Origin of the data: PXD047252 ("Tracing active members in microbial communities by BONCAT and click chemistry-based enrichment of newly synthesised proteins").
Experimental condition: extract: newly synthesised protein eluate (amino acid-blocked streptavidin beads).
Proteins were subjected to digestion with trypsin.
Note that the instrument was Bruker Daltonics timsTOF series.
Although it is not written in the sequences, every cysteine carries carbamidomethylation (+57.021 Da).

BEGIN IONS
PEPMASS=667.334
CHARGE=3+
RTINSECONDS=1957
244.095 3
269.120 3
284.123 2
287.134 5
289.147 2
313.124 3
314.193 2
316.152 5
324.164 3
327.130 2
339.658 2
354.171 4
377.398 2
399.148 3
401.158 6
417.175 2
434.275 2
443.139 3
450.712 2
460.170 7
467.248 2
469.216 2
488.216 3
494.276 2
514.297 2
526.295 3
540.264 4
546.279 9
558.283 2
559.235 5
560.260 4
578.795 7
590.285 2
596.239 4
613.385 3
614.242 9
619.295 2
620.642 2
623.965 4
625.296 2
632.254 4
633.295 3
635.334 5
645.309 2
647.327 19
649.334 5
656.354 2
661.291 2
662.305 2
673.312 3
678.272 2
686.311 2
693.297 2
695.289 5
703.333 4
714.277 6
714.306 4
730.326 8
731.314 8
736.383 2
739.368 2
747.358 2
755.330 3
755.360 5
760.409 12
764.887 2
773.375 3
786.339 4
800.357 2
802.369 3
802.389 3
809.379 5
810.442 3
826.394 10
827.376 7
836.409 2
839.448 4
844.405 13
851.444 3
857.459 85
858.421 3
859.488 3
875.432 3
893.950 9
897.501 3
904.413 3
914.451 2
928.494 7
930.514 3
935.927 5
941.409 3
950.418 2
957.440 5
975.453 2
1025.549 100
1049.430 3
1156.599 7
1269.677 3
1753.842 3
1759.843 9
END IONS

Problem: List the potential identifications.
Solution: ATNETDVLMPAPITYAHR (confidence 0.99)

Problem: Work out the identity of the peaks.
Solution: 269.120 [b3-H2O], 287.134 [b3], 324.164 [y5^2], 399.148 [b4-NH3], 546.279 [y4], 578.795 [y10^2], 614.242 [b6-H2O], 632.254 [b6], 635.334 [y11^2], 647.327 [y5], 714.306 [b7-NH3], 731.314 [b7], 760.409 [y6], 826.394 [b8-H2O], 827.376 [b8-NH3], 839.448 [y7-H2O], 844.405 [b8], 857.459 [y7], 914.451 [y16^2], 928.494 [y8], 957.440 [b9-H2O], 975.453 [b9], 1025.549 [y9], 1156.599 [y10], 1269.677 [y11]

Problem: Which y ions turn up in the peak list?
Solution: y4, y5, y6, y7, y8, y9, y10, y11 and y16.